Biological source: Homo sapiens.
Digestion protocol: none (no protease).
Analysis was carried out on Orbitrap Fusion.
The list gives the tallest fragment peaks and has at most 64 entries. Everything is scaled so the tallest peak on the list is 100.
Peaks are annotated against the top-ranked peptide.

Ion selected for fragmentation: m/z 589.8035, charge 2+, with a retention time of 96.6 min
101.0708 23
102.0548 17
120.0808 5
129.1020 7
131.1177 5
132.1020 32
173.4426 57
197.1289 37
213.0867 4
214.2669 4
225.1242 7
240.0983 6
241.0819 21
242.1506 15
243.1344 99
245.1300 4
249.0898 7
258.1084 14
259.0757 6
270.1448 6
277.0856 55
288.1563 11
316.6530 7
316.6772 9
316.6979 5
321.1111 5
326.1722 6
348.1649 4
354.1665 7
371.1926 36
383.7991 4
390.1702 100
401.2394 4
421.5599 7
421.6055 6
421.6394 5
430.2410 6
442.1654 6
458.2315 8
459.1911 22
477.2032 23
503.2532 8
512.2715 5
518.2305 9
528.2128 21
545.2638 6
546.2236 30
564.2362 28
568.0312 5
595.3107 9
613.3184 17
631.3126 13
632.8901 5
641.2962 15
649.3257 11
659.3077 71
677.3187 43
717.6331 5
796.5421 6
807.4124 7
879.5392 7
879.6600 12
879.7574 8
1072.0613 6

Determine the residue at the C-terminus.
L/I, that is, leucine or isoleucine.

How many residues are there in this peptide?
A total of 10 residues.

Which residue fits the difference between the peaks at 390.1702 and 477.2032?
The two peaks differ by 87.0330; this matches serine (S), residue mass 87.0320.

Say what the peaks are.
101.07 immonium Q
102.05 immonium E
132.10 y1+
213.09 b2-CH4SO+
240.10 internal QE-H2O
242.15 internal LQ
243.13 y2-H2O+
249.09 a2+
258.11 internal QE
259.08 b2-H2O+
270.14 internal ISS-H2O
277.09 b2+
288.16 internal ISS
326.17 b3-CH4SO+
371.19 y3-H2O+
390.17 b3+
401.24 internal ISSI
459.19 b4-H2O+
477.20 b4+
546.22 b5-H2O+
564.24 b5+
613.32 b6-CH4SO+
649.33 a6+
659.31 b6-H2O+
677.32 b6+

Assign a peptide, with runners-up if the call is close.
1) M[+15.9949]EISSILQEL | very high, 99%

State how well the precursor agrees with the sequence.
theoretical_mz=589.8023; error=+2.0 ppm.

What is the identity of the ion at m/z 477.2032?
That peak, m/z 477.2032, is b4+: the first 4 residues (MEIS), charge 1+.

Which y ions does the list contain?
y1.